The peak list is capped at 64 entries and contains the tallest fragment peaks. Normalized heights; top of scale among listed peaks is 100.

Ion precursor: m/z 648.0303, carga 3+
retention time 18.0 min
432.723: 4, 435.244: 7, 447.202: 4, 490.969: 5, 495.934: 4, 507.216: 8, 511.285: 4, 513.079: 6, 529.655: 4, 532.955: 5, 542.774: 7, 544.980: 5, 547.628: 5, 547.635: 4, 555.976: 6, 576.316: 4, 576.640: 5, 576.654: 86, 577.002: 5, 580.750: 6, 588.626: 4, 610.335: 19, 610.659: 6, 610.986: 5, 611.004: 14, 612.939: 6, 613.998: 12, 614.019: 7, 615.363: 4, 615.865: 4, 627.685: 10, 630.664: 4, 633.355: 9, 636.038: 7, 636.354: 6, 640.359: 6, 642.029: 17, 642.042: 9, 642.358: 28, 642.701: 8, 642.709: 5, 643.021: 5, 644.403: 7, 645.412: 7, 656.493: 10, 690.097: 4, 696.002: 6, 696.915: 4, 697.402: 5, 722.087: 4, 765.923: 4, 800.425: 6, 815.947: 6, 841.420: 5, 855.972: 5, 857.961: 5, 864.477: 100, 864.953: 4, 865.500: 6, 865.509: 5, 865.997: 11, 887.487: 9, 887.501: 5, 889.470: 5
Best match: LTPTHYLTKQDVERLK
Certainty: fairly high
Molecular formula: C87H144N24O26
Precursor mass error: +0.4 ppm
Cleavages seen: 6 of 15
Species: Mus musculus
Measured neutral mass: 1941.069 Da
Order taken from the database: T4-Y6, L7-K9, Q10-D11, V12-K16
Fragment matches: 644.403 y5 | 887.501 y7 | 615.363 y10^2 | 815.947 y13^2 | 864.477 y14^2 | 576.654 y14^3 | 610.335 y15^3 | 435.244 y7-H2O^2 | 855.972 y14-NH3^2 | 889.470 b15-H2O^2 | 642.029 precursor-H2O^3 | 642.358 precursor-NH3^3 | 615.865 y10^2 M+1

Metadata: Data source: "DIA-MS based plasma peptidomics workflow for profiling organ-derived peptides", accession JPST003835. Material from Mus musculus was analysed. Sample conditions: material: liver; extract: endogenous peptide extract. Protease treatment was omitted before the peptides were measured. The spectra were recorded on timsTOF HT.